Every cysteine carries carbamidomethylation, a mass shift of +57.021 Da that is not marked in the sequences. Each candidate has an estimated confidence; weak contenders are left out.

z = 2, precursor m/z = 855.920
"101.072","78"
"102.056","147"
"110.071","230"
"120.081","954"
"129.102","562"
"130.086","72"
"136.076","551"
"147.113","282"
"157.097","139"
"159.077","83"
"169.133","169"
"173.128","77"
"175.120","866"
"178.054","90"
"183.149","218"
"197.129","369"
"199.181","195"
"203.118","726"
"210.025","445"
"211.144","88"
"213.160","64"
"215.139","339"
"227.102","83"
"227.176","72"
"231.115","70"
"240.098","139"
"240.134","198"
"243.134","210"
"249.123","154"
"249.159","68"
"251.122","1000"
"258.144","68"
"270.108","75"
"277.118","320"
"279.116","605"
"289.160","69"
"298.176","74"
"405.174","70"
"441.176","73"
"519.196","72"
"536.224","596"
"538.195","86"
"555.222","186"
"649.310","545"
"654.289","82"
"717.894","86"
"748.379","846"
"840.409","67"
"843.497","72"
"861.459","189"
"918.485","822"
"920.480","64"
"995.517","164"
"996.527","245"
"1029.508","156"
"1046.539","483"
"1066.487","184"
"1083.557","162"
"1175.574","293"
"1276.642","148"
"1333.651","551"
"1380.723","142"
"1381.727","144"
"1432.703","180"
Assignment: FMVGTEQGIVISCNR
ID confidence: 0.99
Mods: only the fixed ones
Formula: C72H119N21O23S2
Bond coverage: 12 of 14
Protein: Dynein axonemal intermediate chain 2 (DNAI2, Q9GZS0)
Location: 333-347
Matched peaks: 175.12 -> y_1, 289.16 -> y_2, 536.22 -> y_4, 649.31 -> y_5, 748.38 -> y_6, 861.46 -> y_7, 918.49 -> y_8, 1046.54 -> y_9, 1175.57 -> y_10, 1276.64 -> y_11, 1333.65 -> y_12, 1432.70 -> y_13, 279.12 -> b_2, 519.20 -> y_4-17, 1029.51 -> y_9-17, 251.12 -> a_2, 129.10 -> int(VG-28), 157.10 -> int(VG), 159.08 -> int(GT), 213.16 -> int(IV), 231.12 -> int(MV), 240.13 -> int(VGT-18), 258.14 -> int(VGT), 101.07 -> imm. Q, 102.06 -> imm. E, 120.08 -> imm. F

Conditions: Organism of origin: Homo sapiens. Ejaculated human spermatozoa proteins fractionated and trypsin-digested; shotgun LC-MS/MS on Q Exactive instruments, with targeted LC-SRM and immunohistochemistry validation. Conditions of this sample: material: ejaculated spermatozoa. Protease used: trypsin. Frag. method: HCD.